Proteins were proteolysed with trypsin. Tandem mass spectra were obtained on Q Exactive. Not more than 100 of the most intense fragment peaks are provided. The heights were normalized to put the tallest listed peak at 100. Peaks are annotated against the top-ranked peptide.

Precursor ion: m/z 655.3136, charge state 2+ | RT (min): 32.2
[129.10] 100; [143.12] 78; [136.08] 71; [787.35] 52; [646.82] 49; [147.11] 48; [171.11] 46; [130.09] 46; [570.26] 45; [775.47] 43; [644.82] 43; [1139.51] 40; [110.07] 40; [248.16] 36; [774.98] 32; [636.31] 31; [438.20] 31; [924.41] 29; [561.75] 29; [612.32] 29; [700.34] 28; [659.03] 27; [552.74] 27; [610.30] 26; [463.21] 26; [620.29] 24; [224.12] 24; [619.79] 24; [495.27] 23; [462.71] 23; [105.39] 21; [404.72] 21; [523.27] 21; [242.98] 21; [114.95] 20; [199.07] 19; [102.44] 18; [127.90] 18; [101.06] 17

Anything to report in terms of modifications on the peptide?
Negative.

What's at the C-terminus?
Lysine, K.

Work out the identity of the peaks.
147.11 = y1, 248.16 = y2, 438.20 = y4, 700.34 = y6, 787.35 = y7, 924.41 = y8, 462.71 = y8 2+, 1139.51 = y10, 570.26 = y10 2+, 619.79 = y11 2+, 171.11 = b2, 523.27 = b5, 610.30 = b6, 129.10 = y1-H2O, 130.09 = y1-NH3, 561.75 = y10-NH3 2+, 143.12 = a2, 495.27 = a5, 110.07 = immonium H, 136.08 = immonium Y, 463.21 = y8 2+ iso1, 620.29 = y11 2+ iso1

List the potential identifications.
AVTNHSVYCSTK, probability 0.99